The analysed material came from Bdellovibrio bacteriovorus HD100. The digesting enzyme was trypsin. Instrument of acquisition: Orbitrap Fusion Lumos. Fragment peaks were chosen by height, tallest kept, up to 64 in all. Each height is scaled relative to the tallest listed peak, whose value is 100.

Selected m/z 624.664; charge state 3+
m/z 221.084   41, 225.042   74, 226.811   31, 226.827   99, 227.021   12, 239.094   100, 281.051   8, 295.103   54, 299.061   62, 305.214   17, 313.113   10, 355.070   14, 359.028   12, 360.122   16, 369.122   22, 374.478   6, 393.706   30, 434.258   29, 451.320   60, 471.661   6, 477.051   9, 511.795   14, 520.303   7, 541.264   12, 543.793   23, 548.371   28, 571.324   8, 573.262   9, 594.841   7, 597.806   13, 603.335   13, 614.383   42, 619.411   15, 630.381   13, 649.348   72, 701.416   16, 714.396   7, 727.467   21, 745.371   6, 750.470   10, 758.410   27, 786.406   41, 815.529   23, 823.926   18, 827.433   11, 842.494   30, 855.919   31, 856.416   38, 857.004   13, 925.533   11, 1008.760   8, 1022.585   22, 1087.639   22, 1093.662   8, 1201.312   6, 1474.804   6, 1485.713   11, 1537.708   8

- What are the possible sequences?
  [TMTpro]-GGTEHPM[Oxidation]DLYK[TMTpro]
Match probability: 0.99

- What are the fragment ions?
  305.214: cleaved tag, 360.122: internal PM[Oxidation]D, 393.706: b5++, 451.320: y1+, 511.795: y6-CH4SO++, 520.303: b3+, 543.793: y6++, 573.262: b8++, 603.335: prec-CH4SO+++, 614.383: y2+, 649.348: b4+, 727.467: y3+, 758.410: a5+, 786.406: b5+, 842.494: y4+, 925.533: y5-CH4SO+, 1022.585: y6-CH4SO+

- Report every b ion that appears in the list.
  b3, b4, b5 and b8.

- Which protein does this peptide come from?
  Peptidyl-dipeptidase (dcp, Q6MII6), residues 650 to 660.

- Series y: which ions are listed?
  y1, y2, y3, y4 and y6.